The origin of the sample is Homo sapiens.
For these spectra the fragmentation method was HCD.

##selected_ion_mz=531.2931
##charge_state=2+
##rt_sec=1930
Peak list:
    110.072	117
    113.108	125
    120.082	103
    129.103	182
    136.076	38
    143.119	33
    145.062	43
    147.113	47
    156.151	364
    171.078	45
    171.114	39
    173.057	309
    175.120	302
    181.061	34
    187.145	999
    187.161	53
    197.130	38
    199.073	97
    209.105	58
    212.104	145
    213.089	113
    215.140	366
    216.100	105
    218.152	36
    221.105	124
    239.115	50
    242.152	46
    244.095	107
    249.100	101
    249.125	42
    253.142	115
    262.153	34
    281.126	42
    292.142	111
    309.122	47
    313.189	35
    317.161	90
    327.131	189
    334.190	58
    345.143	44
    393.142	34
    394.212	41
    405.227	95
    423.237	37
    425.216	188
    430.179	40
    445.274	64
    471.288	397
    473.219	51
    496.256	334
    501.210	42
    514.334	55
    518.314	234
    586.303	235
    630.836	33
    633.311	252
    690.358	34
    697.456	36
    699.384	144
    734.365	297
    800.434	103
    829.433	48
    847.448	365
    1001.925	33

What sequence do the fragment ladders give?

Given a precursor m/z of 531.2931 and a charge of 2+, the neutral mass equals 1060.572 Da.

y ladder from the C-terminus, baseline water + proton = 19.018:
y1 175.120: +156.102 = R
y2 262.153: +87.033 = S
y3 425.216: +163.063 = Y
y4 496.256: +71.040 = A
y5 633.311: +137.055 = H
y6 734.365: +101.054 = T
y7 847.448: +113.083 = L/I
Last y ion to MH+: 214.13 = perhaps L/I + T (order unknown)

b ladder as read from the N-terminus, with a proton (1.007) as the base:
b2 215.140: +214.133 = perhaps L/I + T (order unknown)
b? 800.434: +585.294 = a gap that this step does not resolve
Delta mass, final b ion to full peptide (MH+ minus water): 243.13 = perhaps D + K, or R + S (order unknown)

Sequence with mass gaps: [214.133 Da]LTHAYSR. Any L could be I.

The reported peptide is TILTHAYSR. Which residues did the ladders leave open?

214.133 = TI (calculated 214.132)
Whole peptide: calculated 1060.567 Da, measured 1060.572.

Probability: 99%
Assigned peaks: H immonium = 110.07; Y immonium = 136.08; y1 = 175.12; a2 = 187.15; b2-18 = 197.13; internal-HA = 209.11; b2 = 215.14; internal-TH-18 = 221.11; internal-TH = 239.12; y2 = 262.15; y5(2+) = 317.16; internal-LTHA = 423.24; y3 = 425.22; internal-THAY = 473.22; y4 = 496.26; y5 = 633.31; y6 = 734.37; b7 = 800.43; y7-18 = 829.43; y7 = 847.45